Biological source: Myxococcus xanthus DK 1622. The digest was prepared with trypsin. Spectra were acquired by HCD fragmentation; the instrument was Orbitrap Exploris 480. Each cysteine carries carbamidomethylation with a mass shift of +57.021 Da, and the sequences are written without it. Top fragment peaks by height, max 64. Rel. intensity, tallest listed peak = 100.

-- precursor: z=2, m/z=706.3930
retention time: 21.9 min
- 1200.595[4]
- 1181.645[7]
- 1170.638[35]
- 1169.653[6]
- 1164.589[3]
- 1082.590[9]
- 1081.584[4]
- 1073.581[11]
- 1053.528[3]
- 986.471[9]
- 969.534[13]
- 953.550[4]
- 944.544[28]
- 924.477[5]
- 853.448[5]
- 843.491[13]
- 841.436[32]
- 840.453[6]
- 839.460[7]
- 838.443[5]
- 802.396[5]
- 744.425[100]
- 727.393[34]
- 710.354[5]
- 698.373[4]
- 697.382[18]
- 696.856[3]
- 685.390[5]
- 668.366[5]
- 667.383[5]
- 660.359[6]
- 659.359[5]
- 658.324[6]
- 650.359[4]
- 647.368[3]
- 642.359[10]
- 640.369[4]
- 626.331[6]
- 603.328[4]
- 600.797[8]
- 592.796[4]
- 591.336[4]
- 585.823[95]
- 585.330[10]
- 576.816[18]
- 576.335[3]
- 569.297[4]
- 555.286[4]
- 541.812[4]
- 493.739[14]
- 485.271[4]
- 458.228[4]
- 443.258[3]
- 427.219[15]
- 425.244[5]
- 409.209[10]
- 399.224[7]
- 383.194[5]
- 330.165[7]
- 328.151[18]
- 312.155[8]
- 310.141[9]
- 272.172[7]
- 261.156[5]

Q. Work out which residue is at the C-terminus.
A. Arginine, R.

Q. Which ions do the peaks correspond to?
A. 272.172 [y2]; 727.393 [y6]; 841.436 [y7]; 969.534 [y8]; 485.271 [y8^2]; 541.812 [y9^2]; 1169.653 [y10]; 585.330 [y10^2]; 330.165 [b3]; 443.258 [b4]; 685.390 [b6]; 576.816 [y10-17^2]; 312.155 [b3-18]; 425.244 [b4-18]; 667.383 [b6-18]; 668.366 [b6-17]; 697.382 [parent-18^2]

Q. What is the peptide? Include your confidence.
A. ELSLKNPMQVPR
P(correct): 0.99

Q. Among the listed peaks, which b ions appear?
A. b3, b4 and b6.

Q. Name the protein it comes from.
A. Large ribosomal subunit protein uL5 (rplE, Q1D763), residues 14 to 25.